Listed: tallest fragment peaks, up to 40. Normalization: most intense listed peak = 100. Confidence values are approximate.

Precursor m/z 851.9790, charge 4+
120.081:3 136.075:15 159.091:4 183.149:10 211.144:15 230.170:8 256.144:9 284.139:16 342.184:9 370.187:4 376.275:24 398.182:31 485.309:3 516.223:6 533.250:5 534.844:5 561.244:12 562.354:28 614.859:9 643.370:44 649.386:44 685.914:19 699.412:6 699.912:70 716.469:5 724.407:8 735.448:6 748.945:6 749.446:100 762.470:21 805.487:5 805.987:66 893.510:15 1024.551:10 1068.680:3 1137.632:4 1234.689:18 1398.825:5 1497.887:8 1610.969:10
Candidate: [TMT6plex]-K[TMT6plex]EPVGVC[Carbamidomethyl]GIVIPWNYPLMMLSWK[TMT6plex]
Conf.: 0.99
Modified residues: a TMT 6/10/11-plex tag on the N-terminus, a TMT 6/10/11-plex tag on K1, carbamidomethylation on C7 and a TMT 6/10/11-plex tag on K23; Mass error: +1.1 ppm; Intensity explained: 90%; Bond coverage: 16 of 22; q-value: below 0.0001; Protein: Cytosolic 10-formyltetrahydrofolate dehydrogenase (Aldh1l1, Q8R0Y6); Location: 561-583; Precursor neutral mass: 3403.887 Da; Residues the ladder does not order: K1-E2, P3-G5, P12-Y15
Ion assignments:
m/z 136.075: imm Y
m/z 159.091: imm W
m/z 183.149: int. IP-CO
m/z 211.144: int. IP
m/z 230.170: cleaved tag
m/z 256.144: int. PW-CO
m/z 284.139: int. PW
m/z 342.184: int. PLM
m/z 376.275: y1+
m/z 398.182: int. PWN
m/z 485.309: b5++
m/z 534.844: b6++
m/z 561.244: int. PWNY
m/z 562.354: y2+
m/z 614.859: b7++
m/z 643.370: b8++
m/z 649.386: y3+
m/z 699.912: b9++
m/z 716.469: b2+
m/z 749.446: b10++
m/z 762.470: y4+
m/z 805.987: b11++
m/z 893.510: y5+
m/z 1024.551: y6+
m/z 1068.680: b6+
m/z 1137.632: y7+
m/z 1234.689: y8+
m/z 1398.825: b9+
m/z 1497.887: b10+
m/z 1610.969: b11+

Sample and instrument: Sample from Mus musculus. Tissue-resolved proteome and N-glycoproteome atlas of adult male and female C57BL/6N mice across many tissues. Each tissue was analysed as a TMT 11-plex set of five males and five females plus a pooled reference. Conditions of this sample: strain: C57BL/6N; sex: male and female mixed in TMT set. Digestion: trypsin. For these measurements the instrument was Orbitrap Exploris 240 and fragmentation was done by HCD.